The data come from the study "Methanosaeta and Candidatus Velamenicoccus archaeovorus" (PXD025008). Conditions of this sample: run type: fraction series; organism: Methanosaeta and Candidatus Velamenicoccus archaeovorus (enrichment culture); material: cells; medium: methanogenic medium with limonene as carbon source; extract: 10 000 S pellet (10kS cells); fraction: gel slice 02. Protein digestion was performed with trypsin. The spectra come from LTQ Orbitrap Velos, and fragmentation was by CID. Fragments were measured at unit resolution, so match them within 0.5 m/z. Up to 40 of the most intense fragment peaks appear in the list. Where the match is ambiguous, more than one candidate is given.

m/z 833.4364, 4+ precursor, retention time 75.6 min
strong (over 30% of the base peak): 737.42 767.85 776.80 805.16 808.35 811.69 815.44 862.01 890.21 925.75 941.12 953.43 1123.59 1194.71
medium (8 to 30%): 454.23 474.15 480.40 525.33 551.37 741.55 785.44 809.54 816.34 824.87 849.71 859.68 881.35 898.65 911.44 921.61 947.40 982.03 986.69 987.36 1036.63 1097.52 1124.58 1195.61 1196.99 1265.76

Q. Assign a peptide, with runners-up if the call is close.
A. GSDLTPTLIDQVQIAIGGTGGAAASDIAWAGLYK
Confidence: firm, 99%

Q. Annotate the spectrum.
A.
* 474.15 = b5+
* 480.40 = y4+
* 551.37 = y5+
* 737.42 = y6+
* 741.55 = b14++
* 785.44 = b8+
* 805.16 = y17++
* 808.35 = y7+
* 809.54 = y7+ iso1
* 862.01 = b17++
* 890.21 = y19++
* 898.65 = b9+
* 921.61 = y8+
* 925.75 = y20++
* 941.12 = b19++
* 982.03 = y21++
* 1036.63 = y9+
* 1123.59 = y10+
* 1194.71 = y11+
* 1195.61 = y11+ iso1
* 1265.76 = y12+

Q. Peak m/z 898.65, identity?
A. The signal at m/z 898.65 corresponds to b9+, namely the first 9 residues (GSDLTPTLI), charge 1+.

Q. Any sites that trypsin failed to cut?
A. None.

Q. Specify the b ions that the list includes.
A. b5, b8, b9, b14, b17 and b19.